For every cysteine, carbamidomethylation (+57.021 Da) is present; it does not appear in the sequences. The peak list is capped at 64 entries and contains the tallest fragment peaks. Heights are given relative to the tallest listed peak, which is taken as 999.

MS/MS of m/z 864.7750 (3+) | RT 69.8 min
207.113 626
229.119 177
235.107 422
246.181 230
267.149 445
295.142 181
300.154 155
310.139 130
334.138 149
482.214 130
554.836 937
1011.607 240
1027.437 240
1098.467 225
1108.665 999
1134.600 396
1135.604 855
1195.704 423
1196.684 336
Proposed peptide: AYYDGASGLEAVEASPPDLVILDVK
Match confidence: 90%
Chemical formula: C117H182N26O40 | Theoretical neutral mass: 2591.3007 Da | Share of listed intensity explained: 66% | Bonds covered: 7 of 24 | Protein match: Two-component response regulator chvI (chvI, A0A0H3C437) | Protein positions: 30-54 | Protein's organism: Caulobacter vibrioides | Measured neutral mass: 2591.303 Da | Stretches of unproven order: A1-Y2, Y3-E10, V12-A14, P17-D23, V24-K25
Assigned peaks: a2 = 207.113 | VE internal = 229.119 | b2 = 235.107 | y2 = 246.181 | GLE internal = 300.154 | PPD internal = 310.139 | y10^2+ = 554.836 | y9 = 1011.607 | b10 = 1027.437 | b11 = 1098.467 | y10 = 1108.665 | y11 = 1195.704

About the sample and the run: Sample from Caulobacter vibrioides. Sample conditions: strain: NA1000 derivative; material: cells; extract: anti-FLAG co-immunoprecipitation after formaldehyde crosslinking. Peptides were produced with trypsin as the protease. Acquired on Q Exactive Plus with HCD.